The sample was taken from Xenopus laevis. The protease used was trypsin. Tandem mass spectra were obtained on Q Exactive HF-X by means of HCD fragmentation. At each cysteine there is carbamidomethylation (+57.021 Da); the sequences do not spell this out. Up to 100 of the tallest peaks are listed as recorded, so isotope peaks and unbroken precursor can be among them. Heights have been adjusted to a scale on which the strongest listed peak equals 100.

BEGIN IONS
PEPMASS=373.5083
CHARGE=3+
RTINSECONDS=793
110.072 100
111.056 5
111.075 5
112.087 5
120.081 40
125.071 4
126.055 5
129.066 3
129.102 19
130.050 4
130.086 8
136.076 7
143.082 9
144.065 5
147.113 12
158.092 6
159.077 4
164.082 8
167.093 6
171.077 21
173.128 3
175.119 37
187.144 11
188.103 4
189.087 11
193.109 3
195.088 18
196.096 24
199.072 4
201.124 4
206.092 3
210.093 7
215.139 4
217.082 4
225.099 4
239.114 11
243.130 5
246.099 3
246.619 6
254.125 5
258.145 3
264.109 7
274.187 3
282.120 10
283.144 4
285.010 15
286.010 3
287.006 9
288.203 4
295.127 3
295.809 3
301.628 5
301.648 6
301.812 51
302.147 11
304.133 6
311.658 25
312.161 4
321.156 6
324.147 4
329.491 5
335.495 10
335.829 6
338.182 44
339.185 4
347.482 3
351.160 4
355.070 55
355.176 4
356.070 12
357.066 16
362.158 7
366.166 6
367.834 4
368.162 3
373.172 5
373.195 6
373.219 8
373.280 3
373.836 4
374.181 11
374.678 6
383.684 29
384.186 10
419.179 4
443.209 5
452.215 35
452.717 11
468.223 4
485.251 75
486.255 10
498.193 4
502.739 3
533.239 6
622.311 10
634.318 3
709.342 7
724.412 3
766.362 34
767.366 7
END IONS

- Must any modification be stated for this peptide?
  No.

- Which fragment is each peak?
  {"110.072": "immonium H", "111.075": "immonium H iso1", "112.087": "immonium R-NH3", "120.081": "immonium F", "136.076": "immonium Y", "158.092": "y1-NH3", "167.093": "internal HG-CO", "175.119": "y1", "188.103": "a2", "195.088": "internal HG", "199.072": "b2-NH3", "225.099": "internal SH", "239.114": "internal TH", "243.130": "y3^2", "264.109": "internal HGS-H2O", "282.120": "internal HGS", "301.812": "y7^3", "302.147": "y7^3 iso1", "311.658": "y4^2", "312.161": "y4^2 iso1", "321.156": "y2-NH3", "335.495": "y8^3", "335.829": "y8^3 iso1", "338.182": "y2", "339.185": "y2 iso1", "355.176": "y5^2", "367.834": "parent-NH3^3", "383.684": "y6^2", "384.186": "y6^2 iso1", "419.179": "internal HGSH", "443.209": "y7-H2O^2", "452.215": "y7^2", "452.717": "y7^2 iso1", "468.223": "y3-NH3", "485.251": "y3", "486.255": "y3 iso1", "502.739": "y8^2", "622.311": "y4", "709.342": "y5", "766.362": "y6", "767.366": "y6 iso1"}

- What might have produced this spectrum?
  NTHGSHFYR (almost certain)